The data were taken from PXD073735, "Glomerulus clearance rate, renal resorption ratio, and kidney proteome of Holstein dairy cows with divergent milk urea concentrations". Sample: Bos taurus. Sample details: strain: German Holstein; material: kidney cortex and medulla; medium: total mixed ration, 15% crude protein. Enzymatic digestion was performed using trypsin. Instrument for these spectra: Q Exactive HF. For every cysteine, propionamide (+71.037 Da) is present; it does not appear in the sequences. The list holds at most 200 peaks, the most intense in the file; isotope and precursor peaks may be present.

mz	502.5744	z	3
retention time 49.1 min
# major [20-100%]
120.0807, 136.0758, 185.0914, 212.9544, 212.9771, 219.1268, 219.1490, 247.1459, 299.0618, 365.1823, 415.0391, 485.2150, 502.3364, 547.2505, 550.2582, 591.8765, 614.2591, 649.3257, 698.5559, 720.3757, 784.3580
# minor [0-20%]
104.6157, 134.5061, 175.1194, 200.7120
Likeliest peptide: FVPSYQAVEYM(ox)R
Confidence: 0.90
PTMs: oxidation on M11
Molecular formula: C69H100N16O20S
Calculated mass: 1504.7021 Da
Precursor mass error: -0.5 ppm
Bond coverage: 5 of 11
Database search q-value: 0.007
Protein's organism: Bos taurus
Ion assignments: y_1 = 175.1194, y_3 = 485.2150, y_4 = 614.2591, y_6 = 784.3580, b_2 = 247.1459, y_4-CH4SO = 550.2582, y_5-CH4SO = 649.3257, a_2 = 219.1490, int(PS) = 185.0914, int(PSYQA) = 547.2505, immonium F = 120.0807, immonium Y = 136.0758